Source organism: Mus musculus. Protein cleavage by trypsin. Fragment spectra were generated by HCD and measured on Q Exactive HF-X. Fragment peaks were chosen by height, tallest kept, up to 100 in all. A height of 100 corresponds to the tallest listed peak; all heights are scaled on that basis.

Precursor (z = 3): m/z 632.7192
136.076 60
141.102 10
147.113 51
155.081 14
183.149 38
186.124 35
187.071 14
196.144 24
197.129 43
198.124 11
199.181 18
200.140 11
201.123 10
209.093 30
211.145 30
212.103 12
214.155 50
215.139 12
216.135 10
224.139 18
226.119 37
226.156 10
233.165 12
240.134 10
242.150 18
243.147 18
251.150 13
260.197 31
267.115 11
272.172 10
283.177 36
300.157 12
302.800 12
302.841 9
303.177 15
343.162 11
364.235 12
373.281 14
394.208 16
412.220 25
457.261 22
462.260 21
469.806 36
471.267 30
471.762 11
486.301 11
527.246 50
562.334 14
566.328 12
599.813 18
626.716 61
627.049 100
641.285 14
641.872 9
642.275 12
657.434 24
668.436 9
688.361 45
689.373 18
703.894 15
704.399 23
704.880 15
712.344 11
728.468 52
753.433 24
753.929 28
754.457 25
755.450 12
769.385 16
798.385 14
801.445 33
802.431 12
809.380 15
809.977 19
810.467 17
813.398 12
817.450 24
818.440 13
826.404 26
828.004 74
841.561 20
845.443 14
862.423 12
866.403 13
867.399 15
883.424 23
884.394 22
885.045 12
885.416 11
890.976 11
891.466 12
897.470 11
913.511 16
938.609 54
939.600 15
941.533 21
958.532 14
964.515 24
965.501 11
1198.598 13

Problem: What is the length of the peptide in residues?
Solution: The peptide is 17 residues long.

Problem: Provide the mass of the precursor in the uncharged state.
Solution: That works out to 1895.136 Da: (m/z − 1.00728) × 3.

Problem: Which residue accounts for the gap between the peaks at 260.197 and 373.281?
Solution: The spacing of 113.084 matches leucine or isoleucine (L/I), whose residue mass is 113.084.

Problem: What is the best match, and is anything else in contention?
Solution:
1. QLFGDRKLPLAGQVLLK	confident, 99%

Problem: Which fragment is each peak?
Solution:
m/z 147.113: y(1)
m/z 214.155: a(2)
m/z 224.139: b(2)-H2O
m/z 242.150: b(2)
m/z 260.197: y(2)
m/z 373.281: y(3)
m/z 469.806: y(9)²⁺
m/z 471.267: b(8)-NH3²⁺
m/z 566.328: int. PLAGQV
m/z 626.716: precursor-H2O³⁺
m/z 627.049: precursor-NH3³⁺
m/z 657.434: y(6)
m/z 703.894: b(13)-H2O²⁺
m/z 704.399: b(13)-NH3²⁺
m/z 728.468: y(7)
m/z 753.433: b(14)-H2O²⁺
m/z 753.929: b(14)-NH3²⁺
m/z 809.977: b(15)-H2O²⁺
m/z 810.467: b(15)-NH3²⁺
m/z 828.004: y(15)²⁺
m/z 841.561: y(8)
m/z 938.609: y(9)
m/z 941.533: b(8)-NH3
Likely co-fragmented peptide: EGLYLSDTLPR/2 at m/z 632.33, with b(2) 187.071, y(2) 272.172, b(3) 300.157, y(4) 486.301, y(6) 688.361, y(7) 801.445, y(8) 964.515